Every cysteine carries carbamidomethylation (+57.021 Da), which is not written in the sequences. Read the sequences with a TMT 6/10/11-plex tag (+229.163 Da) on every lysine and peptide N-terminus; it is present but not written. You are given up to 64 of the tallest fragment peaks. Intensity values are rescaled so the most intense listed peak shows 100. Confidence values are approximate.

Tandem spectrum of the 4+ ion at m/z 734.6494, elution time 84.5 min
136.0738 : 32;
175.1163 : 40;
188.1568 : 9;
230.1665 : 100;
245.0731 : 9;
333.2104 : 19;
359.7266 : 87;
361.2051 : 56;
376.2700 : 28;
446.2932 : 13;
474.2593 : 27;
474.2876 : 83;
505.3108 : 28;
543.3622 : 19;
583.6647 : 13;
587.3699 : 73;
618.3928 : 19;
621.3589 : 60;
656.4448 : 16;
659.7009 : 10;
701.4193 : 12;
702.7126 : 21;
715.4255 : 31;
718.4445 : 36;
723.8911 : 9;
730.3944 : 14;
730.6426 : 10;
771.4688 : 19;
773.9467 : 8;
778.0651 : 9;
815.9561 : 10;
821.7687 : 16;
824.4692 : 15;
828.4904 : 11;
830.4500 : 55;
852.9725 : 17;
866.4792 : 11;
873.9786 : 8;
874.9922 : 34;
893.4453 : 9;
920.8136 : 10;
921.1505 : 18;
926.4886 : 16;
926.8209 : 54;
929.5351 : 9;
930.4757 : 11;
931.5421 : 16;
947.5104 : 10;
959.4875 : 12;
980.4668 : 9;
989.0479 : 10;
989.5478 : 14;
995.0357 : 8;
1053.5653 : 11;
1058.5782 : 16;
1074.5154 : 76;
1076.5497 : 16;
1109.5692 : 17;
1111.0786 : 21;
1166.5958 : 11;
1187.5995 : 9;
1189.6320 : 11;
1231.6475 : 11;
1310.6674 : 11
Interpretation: MILQDEDITTKIENDWKR
How sure: 99%
Runners-up: -
Modified residues: only the fixed ones
Elemental formula: C121[13C]12H218N29[15N]3O39S
Mass error: -13.9 ppm
Intensity explained: 76%
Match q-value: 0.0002
Source protein: Plexin-A4 (Plxna4, Q80UG2)
Residues: 1562-1579
Precursor neutral mass: 2934.568 Da
Stretches of unproven order: N14-D15, W16-K17
Peak labels: 175.1163 y1, 230.1665 whole tag, 245.0731 int DE, 333.2104 a1, 359.7266 y3(2+), 361.2051 b1, 446.2932 a2, 474.2593 y5(2+), 474.2876 b2, 583.6647 y10(3+), 587.3699 b3, 621.3589 y11(3+), 659.7009 y12(3+), 701.4193 y3-17, 702.7126 y13(3+), 715.4255 b4, 718.4445 y3, 730.3944 p-17(4+), 730.6426 p-17(4+) M+1, 773.9467 y8(2+), 815.9561 y9-17(2+), 824.4692 y9(2+), 830.4500 b5, 866.4792 y10-17(2+), 873.9786 b11(2+), 874.9922 y10(2+), 921.1505 b17(3+), 930.4757 y5-17, 931.5421 y11(2+), 947.5104 y5, 959.4875 b6, 989.0479 y12(2+), 989.5478 y12(2+) M+1, 995.0357 b13(2+), 1053.5653 y13(2+), 1074.5154 b7, 1076.5497 y6, 1109.5692 b15(2+), 1111.0786 y14(2+), 1166.5958 y15-17(2+), 1187.5995 b8, 1189.6320 y7, 1231.6475 y16(2+)

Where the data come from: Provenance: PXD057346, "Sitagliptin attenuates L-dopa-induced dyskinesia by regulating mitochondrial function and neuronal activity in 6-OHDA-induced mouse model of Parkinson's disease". Taxonomy: Mus musculus. Sample details: run type: fraction series; material: striatum; mixed conditions: vehicle + L-dopa and sitagliptin + L-dopa; fraction: fraction 07. Proteolytic enzyme: trypsin. Acquired on Orbitrap Exploris 240 with HCD.